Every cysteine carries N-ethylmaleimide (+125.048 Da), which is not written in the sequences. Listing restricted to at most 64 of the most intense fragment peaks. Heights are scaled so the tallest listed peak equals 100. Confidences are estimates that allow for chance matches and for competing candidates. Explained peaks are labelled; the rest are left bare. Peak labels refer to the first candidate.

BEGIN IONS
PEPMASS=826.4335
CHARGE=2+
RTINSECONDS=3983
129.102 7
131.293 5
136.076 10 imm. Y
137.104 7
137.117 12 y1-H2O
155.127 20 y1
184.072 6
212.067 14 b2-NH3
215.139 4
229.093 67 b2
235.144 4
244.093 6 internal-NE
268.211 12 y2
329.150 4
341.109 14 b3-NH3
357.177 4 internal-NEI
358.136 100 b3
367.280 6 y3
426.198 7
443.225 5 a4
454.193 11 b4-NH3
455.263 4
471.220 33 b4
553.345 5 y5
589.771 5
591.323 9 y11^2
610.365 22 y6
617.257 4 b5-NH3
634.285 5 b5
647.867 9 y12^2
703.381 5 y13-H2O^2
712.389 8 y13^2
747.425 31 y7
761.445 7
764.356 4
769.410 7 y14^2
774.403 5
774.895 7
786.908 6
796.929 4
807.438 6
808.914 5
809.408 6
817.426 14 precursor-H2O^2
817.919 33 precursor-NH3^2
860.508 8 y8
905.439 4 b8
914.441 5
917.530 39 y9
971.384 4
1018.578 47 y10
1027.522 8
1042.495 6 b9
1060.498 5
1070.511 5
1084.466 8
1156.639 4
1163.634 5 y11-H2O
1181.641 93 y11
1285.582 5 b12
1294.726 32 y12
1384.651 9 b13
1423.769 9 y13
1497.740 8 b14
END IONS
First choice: NNEIYTGIHGGEVIK[Label:13C(6)15N(2)]
Match probability: 99%
Other contenders: none found
Precursor error: +4.1 ppm
Explained intensity: 84%
Bond coverage: 13 of 14
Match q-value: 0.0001
Source protein: Adipocyte plasma membrane-associated protein Hemomucin (Hmu, Q9VB46)
Organism: Drosophila melanogaster
Order taken from the database: G11-E12

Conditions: Taxonomy: Drosophila melanogaster. Recorded for this sample: strain: S2R+; material: cells; silac mix: Hakai knockdown (heavy) vs lacZ control knockdown (light), forward. Enzyme: trypsin. MS2 spectra: HCD, acquired on Q Exactive Plus.